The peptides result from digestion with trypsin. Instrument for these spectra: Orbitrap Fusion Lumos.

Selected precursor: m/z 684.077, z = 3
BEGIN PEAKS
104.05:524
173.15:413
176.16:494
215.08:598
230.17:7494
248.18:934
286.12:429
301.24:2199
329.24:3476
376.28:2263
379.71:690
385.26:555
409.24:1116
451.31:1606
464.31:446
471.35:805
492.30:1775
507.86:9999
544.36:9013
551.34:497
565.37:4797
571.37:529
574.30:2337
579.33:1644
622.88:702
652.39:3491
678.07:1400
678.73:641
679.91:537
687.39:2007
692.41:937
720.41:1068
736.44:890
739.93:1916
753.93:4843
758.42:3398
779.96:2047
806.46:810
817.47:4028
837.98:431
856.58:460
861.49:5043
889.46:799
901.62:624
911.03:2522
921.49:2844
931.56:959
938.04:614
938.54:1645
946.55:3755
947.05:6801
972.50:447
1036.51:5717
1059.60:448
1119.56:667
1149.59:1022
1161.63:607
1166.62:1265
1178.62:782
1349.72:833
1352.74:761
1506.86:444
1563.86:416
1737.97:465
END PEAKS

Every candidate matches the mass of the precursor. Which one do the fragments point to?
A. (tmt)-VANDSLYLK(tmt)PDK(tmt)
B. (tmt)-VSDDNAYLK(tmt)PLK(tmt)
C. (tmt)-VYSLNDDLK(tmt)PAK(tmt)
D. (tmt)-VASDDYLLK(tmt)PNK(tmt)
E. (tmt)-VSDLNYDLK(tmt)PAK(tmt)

The peptide is (tmt)-VYSLNDDLK(tmt)PAK(tmt) (C).

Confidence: confident
Fragment matches:
- tag ion, 230.17
- a1, 301.24
- b1, 329.24
- y1, 376.28
- y4(2+), 451.31
- a2, 464.31
- int. LK(tmt), 471.35
- b2, 492.30
- y5(2+), 507.86
- y3, 544.36
- a3, 551.34
- y6(2+), 565.37
- b3, 579.33
- y7(2+), 622.88
- prec-18(3+), 678.07
- y8(2+), 679.91
- b4, 692.41
- y9(2+), 736.44
- b9(2+), 753.93
- y10(2+), 779.96
- b5, 806.46
- b11(2+), 837.98
- y11(2+), 861.49
- y4, 901.62
- b6, 921.49
- b7, 1036.51
- b8, 1149.59
- b9, 1506.86